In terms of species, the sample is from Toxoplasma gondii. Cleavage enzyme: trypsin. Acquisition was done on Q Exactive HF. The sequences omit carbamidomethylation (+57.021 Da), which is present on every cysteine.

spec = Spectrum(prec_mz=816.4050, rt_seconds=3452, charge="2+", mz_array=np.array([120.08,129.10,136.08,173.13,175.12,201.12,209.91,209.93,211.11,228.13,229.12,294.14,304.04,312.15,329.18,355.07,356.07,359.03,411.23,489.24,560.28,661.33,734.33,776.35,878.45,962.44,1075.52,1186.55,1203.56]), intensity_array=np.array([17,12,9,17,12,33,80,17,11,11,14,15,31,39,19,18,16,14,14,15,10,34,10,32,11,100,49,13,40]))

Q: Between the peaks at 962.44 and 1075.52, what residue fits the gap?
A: The spacing of 113.08 matches leucine or isoleucine (L/I), whose residue mass is 113.08.

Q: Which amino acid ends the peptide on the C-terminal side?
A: Arginine (R).

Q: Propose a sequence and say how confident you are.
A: EVTVQIWDTAGQER
Estimated probability: 99%
Not ruled out: nothing close

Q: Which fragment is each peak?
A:
mz,ion
175.12,y1
201.12,a2
211.11,b2-H2O
228.13,internal-VQ
229.12,b2
312.15,b3-H2O
329.18,internal-TVQ
411.23,b4-H2O
489.24,y4
560.28,y5
661.33,y6
776.35,y7
962.44,y8
1075.52,y9
1186.55,y10-NH3
1203.56,y10